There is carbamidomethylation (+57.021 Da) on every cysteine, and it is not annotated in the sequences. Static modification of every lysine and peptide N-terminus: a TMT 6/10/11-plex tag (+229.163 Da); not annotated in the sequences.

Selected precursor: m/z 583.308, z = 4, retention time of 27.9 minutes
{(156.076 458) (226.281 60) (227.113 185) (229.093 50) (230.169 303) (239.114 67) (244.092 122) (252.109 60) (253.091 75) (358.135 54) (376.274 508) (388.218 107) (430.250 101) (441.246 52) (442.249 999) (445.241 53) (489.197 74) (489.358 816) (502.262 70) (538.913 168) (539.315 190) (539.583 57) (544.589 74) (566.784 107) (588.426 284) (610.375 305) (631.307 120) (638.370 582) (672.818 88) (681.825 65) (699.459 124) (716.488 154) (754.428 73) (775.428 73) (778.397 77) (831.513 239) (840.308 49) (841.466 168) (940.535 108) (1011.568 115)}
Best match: PDPVHNNEETHDQVLK
Est. probability: 99%
PTMs: only the fixed ones
Elemental formula: C95[13C]8H162N26[15N]2O33
Intensity explained: 76%
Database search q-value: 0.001
Protein: Large ribosomal subunit protein mL42 (MRPL42, Q9Y6G3)
Protein positions: 78-93
Taxon: Homo sapiens
What each peak is:
442.249 b2
489.358 y2
638.370 b4
376.274 y1
610.375 a4
230.169 intact tag
588.426 y3
831.513 y5
538.913 b12(3+)
716.488 y4
699.459 y4-17
244.092 NE internal
631.307 b9(2+)
388.218 b5(2+)
566.784 b8(2+)
672.818 b10-18(2+)
778.397 y11(2+)
253.091 HD internal
775.428 b5
502.262 b7(2+)
239.114 TH internal
681.825 b10(2+)
252.109 HN internal
358.135 NNE internal
445.241 b6(2+)
229.093 NN internal

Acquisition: organism=Homo sapiens. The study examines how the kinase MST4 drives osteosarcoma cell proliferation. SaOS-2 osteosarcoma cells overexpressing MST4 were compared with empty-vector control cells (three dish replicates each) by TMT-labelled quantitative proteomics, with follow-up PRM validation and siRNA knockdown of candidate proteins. Sample conditions: strain: SaOS-2; material: osteosarcoma cells; tmt mix: MST4 overexpression and empty vector control, three replicates each. enzyme=trypsin. Fragmentation: HCD; instrument: Orbitrap Fusion.